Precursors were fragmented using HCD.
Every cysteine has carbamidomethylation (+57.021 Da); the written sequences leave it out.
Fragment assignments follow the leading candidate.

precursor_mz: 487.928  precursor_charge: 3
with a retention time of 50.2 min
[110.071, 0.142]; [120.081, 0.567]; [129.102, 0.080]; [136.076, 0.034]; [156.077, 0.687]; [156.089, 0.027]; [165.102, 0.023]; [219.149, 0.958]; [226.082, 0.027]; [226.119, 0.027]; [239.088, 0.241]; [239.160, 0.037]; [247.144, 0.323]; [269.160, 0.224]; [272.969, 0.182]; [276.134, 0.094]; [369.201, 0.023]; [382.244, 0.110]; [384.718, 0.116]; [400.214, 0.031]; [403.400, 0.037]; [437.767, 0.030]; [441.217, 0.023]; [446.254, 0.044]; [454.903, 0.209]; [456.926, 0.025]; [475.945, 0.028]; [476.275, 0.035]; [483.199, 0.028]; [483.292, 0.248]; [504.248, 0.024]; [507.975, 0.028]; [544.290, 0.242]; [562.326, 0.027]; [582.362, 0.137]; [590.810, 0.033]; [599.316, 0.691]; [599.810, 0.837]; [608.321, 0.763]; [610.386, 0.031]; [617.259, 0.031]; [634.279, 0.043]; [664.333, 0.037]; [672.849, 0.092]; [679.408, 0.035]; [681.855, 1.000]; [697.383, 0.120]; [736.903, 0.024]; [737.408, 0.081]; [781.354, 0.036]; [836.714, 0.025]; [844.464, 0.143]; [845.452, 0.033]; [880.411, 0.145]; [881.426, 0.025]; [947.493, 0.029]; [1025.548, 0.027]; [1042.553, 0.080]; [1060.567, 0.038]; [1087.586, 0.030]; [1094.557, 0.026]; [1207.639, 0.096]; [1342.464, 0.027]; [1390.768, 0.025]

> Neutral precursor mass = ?
The expression (m/z − 1.00728) × 3 evaluates to 1460.762 Da.

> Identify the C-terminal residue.
H, histidine.

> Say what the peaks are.
156.08 [y1+ +H] | 269.16 [y2+ +L] | 382.24 [y3+ +L] | 483.29 [y4+ +T] | 582.36 [y5+ +V] | 697.38 [y6+ +D] | 1087.59 [y9+ +DKF] | 544.29 [y9++] | 608.32 [y10++ +Q] | 681.86 [y11++ +F] | 454.90 [y11+++] | 247.14 [b2+ +VF] | 880.41 [b7+] | 599.32 [y10-H2O++] | 599.81 [y10-NH3++] | 672.85 [y11-H2O++] | 219.15 [a2+] | 276.13 [FQ internal] | 110.07 [imm. H] | 120.08 [imm. F]

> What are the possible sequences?
VFQDKFDVTLLH
Confidence in the match: firm